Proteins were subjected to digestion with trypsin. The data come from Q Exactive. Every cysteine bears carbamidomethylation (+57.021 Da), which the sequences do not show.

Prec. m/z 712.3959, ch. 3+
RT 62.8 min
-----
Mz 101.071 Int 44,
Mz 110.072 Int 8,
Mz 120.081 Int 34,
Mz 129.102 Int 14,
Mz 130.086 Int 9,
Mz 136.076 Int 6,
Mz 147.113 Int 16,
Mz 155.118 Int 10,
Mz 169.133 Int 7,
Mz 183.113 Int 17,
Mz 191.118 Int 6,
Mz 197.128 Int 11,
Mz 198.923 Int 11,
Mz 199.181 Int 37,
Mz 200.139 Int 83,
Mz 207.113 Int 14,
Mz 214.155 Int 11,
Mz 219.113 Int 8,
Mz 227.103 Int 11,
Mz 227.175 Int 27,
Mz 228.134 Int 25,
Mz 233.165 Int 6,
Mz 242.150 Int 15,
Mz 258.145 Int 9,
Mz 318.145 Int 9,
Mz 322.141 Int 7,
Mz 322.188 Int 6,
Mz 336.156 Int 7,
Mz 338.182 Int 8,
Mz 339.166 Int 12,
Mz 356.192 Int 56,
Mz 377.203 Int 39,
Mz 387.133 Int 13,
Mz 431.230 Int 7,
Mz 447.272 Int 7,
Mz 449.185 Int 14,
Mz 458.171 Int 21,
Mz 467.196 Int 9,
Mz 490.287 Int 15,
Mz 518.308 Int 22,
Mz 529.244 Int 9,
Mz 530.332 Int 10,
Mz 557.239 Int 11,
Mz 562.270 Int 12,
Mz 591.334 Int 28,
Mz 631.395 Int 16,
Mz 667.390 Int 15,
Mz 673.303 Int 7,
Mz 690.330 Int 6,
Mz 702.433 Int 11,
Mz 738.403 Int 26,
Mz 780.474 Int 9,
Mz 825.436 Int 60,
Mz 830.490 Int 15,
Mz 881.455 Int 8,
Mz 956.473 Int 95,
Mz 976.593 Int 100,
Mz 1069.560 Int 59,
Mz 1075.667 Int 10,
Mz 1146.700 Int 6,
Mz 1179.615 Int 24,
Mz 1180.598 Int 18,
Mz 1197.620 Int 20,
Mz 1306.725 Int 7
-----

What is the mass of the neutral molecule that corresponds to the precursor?
Taking the proton mass 1.00728 off the m/z and then multiplying by 3 gives 2134.166 Da.

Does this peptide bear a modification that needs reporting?
No, none.

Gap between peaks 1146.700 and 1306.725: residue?
Gap: 160.025 | Match: cysteine (C) with carbamidomethylation | Residue mass: 160.031

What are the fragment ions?
147.113  y1
530.332  y5
667.390  y6
780.474  y7
976.593  y9
1075.667  y10
1146.700  y11
1306.725  y12
227.175  b2
129.102  y1-H2O
130.086  y1-NH3
258.145  y2-NH3
199.181  a2
322.188  internal LHA
387.133  internal PEC
447.272  internal PVLH
458.171  internal PECA
518.308  internal PVLHA
557.239  internal PECAV
631.395  internal PVLHAI
101.071  imm(Q)
110.072  imm(H)
120.081  imm(F)

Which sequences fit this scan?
{"ILFAGTPECAVPVLHAIAQK": "99%"}
Probable co-eluting peptide: NLQIMSFTITEK, charge 2, m/z 712.88; its peaks: b2 228.134, b3 356.192, y3 377.203, y4 490.287, y5 591.334, y6 738.403, y7 825.436, y8 956.473, y9 1069.560, y10 1197.620